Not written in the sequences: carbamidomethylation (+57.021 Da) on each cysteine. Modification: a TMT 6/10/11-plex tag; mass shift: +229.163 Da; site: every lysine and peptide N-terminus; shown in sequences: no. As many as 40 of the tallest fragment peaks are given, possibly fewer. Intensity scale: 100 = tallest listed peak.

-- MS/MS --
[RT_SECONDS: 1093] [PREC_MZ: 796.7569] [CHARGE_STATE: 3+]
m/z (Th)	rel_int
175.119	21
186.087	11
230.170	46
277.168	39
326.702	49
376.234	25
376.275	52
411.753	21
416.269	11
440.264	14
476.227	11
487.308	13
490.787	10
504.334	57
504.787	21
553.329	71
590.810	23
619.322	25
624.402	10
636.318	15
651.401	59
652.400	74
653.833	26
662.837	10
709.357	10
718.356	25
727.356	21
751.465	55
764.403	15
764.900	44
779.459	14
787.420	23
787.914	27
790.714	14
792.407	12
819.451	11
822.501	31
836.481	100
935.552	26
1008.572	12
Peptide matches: {"VSHVVAGEGDGSEVGQFQK": 0.99}
Modified residues: only the fixed ones
Formula: C98[13C]8H168N26[15N]2O34
Precursor mass error: +0.1 ppm
Share of listed intensity explained: 83%
Backbone bonds with an ion: 16 of 18
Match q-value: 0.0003
Source protein: Ubiquitin carboxyl-terminal hydrolase 28 (USP28, Q5ZID5)
Position in protein: 653-671
Organism: Gallus gallus
Observed mass: 2387.249 Da
Annotation: {"internal GQ": 186.087, "tag ion": 230.170, "b3^2": 277.168, "b4^2": 326.702, "b5^2": 376.234, "y1": 376.275, "b6^2": 411.753, "b2": 416.269, "b7^2": 440.264, "y2-NH3": 487.308, "y2": 504.334, "b8^2": 504.787, "b3": 553.329, "b10^2": 590.810, "b11^2": 619.322, "a4": 624.402, "y3": 651.401, "b4": 652.400, "b12-H2O^2": 653.833, "b12^2": 662.837, "b13-H2O^2": 718.356, "b13^2": 727.356, "b5": 751.465, "y4": 779.459, "y5-NH3": 819.451, "b6": 822.501, "y5": 836.481, "y6": 935.552, "b8": 1008.572}

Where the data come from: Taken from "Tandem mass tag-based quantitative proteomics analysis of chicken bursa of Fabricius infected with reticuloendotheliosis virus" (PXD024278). The sample was prepared from Gallus gallus. Conditions of this sample: strain: specific-pathogen-free chicken; material: bursa of Fabricius; fraction: 8. For digestion, trypsin was used. Instrument = Q Exactive Plus; fragmentation = HCD.